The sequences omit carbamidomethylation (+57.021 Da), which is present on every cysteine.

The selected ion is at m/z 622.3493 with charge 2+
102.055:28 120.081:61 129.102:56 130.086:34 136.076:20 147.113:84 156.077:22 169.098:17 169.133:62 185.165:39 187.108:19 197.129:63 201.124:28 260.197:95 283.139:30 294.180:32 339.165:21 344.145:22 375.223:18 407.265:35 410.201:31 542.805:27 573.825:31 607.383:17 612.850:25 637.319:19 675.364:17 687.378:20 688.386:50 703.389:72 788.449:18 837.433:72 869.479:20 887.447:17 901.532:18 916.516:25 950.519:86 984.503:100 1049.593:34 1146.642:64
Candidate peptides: {"PPVISLFDDLK": 0.99}
Molecular formula: C59H94N12O17; Calculated mass: 1242.6860 Da; Explained intensity: 67%; Bonds covered: 8 of 10; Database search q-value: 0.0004; Measured neutral mass: 1242.684 Da; Stretches of unproven order: S5-L6, F7-D8
Assignments:
102.055 28 n/a
120.081 61 F immonium
129.102 56 y1-H2O
130.086 34 y1-NH3
136.076 20 n/a
147.113 84 y1
156.077 22 n/a
169.098 17 n/a
169.133 62 int. PV-CO
185.165 39 n/a
187.108 19 n/a
197.129 63 int. PV
201.124 28 int. IS
260.197 95 y2
283.139 30 n/a
294.180 32 b3
339.165 21 n/a
344.145 22 int. DDL
375.223 18 y3
407.265 35 b4
410.201 31 n/a
542.805 27 n/a
573.825 31 y10²⁺
607.383 17 b6
612.850 25 n/a
637.319 19 y5
675.364 17 n/a
687.378 20 n/a
688.386 50 n/a
703.389 72 n/a
788.449 18 n/a
837.433 72 y7
869.479 20 b8
887.447 17 n/a
901.532 18 n/a
916.516 25 n/a
950.519 86 y8
984.503 100 b9
1049.593 34 y9
1146.642 64 y10

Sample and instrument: Protease for the digest: trypsin. Fragmentation mode: HCD.